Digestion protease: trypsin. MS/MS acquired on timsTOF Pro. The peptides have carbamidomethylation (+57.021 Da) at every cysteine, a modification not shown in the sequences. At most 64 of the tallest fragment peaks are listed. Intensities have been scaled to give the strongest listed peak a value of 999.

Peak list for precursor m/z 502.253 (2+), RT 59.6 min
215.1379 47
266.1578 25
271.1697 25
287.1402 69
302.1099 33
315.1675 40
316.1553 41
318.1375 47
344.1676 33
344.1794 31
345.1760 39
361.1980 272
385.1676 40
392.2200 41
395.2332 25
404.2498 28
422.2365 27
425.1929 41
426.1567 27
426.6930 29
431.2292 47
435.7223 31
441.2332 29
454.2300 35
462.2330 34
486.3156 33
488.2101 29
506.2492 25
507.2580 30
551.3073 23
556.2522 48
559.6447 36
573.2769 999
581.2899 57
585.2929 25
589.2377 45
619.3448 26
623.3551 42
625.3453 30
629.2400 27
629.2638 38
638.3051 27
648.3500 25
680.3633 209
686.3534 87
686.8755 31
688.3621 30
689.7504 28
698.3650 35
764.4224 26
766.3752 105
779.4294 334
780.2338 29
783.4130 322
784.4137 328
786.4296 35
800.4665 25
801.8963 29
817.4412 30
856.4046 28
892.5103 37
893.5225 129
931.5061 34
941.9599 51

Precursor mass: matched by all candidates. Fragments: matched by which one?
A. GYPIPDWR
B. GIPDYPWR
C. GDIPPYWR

A, that is, GYPIPDWR.

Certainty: 0.99
What each peak is: 361.1980 -> y(2) | 573.2769 -> y(4) | 287.1402 -> y(4)^2 | 686.3534 -> y(5) | 783.4130 -> y(6) | 431.2292 -> b(4) | 344.1676 -> y(2)-17 | 556.2522 -> y(4)-17 | 784.4137 -> y(6)+i